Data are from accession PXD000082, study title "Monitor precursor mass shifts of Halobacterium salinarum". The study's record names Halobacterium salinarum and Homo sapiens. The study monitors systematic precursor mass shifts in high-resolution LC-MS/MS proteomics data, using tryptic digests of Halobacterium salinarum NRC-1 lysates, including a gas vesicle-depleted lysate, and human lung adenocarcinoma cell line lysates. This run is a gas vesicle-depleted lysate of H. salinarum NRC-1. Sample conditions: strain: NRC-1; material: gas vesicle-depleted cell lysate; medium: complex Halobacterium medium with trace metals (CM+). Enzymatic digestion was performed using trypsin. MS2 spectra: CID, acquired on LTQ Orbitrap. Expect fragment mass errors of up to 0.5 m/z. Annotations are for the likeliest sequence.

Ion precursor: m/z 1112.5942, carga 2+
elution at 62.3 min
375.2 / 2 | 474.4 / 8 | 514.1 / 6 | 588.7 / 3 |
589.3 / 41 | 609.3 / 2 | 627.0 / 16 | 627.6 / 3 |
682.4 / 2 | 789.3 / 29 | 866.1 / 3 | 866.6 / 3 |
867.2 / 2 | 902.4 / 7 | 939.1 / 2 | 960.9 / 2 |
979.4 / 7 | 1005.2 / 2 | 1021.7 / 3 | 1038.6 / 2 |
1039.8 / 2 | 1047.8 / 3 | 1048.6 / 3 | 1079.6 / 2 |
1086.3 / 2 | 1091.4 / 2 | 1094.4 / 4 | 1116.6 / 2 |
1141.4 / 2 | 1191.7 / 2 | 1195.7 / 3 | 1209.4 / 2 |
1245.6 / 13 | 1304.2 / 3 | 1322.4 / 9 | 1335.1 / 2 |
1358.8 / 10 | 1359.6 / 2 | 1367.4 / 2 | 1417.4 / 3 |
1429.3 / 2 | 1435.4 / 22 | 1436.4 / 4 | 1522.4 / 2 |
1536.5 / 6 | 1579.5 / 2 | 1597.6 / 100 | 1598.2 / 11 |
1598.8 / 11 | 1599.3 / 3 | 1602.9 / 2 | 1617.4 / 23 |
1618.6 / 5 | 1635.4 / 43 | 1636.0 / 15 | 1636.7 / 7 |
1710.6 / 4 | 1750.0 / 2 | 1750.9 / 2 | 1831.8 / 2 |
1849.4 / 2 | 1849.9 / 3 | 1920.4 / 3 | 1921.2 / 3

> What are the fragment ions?
y3 = 375.2; y4 = 474.4; b5 = 514.1; y5 = 589.3; b6-H2O = 609.3; b6 = 627.0; y7 = 789.3; y8 = 902.4; b10 = 979.4; y11 = 1245.6; b13 = 1322.4; y12 = 1358.8; y12 isotope = 1359.6; b14 = 1435.4; b14 isotope = 1436.4; b15 = 1536.5; y15-H2O = 1579.5; y15 = 1597.6; b16 = 1635.4; y16 = 1710.6; b18-H2O = 1831.8; b18 = 1849.9

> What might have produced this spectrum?
DVDALIPAAIEDVITVDVAER (near certain)

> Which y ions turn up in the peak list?
y3, y4, y5, y7, y8, y11, y12, y15 and y16.

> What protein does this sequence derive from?
Glutamate dehydrogenase A2 (gdhA2, Q9HQE1, Halobacterium salinarum), residues 285 to 305.